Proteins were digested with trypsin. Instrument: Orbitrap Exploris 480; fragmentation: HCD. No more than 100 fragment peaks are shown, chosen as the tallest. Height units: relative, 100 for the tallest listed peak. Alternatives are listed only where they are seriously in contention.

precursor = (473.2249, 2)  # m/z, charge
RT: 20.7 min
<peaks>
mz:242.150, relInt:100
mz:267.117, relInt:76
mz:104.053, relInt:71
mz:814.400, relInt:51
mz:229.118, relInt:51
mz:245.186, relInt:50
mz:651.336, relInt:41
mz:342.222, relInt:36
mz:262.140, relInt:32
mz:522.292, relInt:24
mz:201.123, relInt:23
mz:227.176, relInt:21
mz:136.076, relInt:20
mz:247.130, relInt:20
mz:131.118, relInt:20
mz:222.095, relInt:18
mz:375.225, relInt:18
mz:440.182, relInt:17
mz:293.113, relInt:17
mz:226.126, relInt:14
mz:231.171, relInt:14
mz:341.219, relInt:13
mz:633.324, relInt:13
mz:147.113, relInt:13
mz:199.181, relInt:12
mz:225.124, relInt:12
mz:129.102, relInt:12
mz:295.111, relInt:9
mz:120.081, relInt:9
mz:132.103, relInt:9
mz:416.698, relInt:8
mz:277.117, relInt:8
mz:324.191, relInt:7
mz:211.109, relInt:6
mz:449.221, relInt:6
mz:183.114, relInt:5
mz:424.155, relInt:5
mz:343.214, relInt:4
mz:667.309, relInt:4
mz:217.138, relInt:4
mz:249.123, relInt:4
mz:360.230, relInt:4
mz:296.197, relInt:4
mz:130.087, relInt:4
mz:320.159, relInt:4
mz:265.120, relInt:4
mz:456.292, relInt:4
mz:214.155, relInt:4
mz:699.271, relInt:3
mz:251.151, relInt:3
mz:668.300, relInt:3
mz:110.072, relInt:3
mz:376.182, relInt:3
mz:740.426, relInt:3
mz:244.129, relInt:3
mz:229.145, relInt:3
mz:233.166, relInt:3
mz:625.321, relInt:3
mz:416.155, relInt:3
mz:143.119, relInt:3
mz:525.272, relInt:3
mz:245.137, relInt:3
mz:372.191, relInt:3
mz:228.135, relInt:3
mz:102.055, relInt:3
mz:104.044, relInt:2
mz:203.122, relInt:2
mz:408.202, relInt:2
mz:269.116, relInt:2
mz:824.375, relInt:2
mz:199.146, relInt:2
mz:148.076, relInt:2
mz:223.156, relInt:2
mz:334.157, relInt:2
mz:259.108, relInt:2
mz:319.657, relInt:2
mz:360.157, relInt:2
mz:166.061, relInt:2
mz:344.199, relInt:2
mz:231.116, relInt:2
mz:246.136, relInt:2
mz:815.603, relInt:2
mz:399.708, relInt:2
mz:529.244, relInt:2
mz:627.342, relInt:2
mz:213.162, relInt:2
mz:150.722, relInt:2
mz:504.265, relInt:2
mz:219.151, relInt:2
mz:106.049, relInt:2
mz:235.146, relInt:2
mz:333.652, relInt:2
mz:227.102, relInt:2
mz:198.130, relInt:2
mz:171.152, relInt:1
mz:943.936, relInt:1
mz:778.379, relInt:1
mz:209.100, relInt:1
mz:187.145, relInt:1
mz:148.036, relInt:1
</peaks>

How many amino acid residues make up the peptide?
It has 7 residues.

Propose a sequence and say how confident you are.
MYEFIDK (0.99)

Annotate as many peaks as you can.
| m/z | ion |
|---|---|
| 102.055 | immonium E |
| 104.053 | immonium M |
| 120.081 | immonium F |
| 129.102 | y1-H2O |
| 130.087 | y1-NH3 |
| 136.076 | immonium Y |
| 147.113 | y1 |
| 244.129 | y2-H2O |
| 262.140 | y2 |
| 267.117 | a2 |
| 295.111 | b2 |
| 375.225 | y3 |
| 424.155 | b3 |
| 440.182 | int. YEF |
| 522.292 | y4 |
| 633.324 | y5-H2O |
| 651.336 | y5 |
| 814.400 | y6 |

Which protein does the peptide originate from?
Large ribosomal subunit protein uL5 (rplE, A0A1M4YYT7, Desulfofundulus australicus), residues 96 to 102 (other genes whose proteins hold it: 1).

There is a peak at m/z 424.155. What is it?
The peak at m/z 424.155 is b3: the first 3 residues (MYE), charge 1+.

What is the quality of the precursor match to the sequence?
The error is +4.1 ppm relative to the theoretical m/z of 473.2230.

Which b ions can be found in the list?
b2 and b3.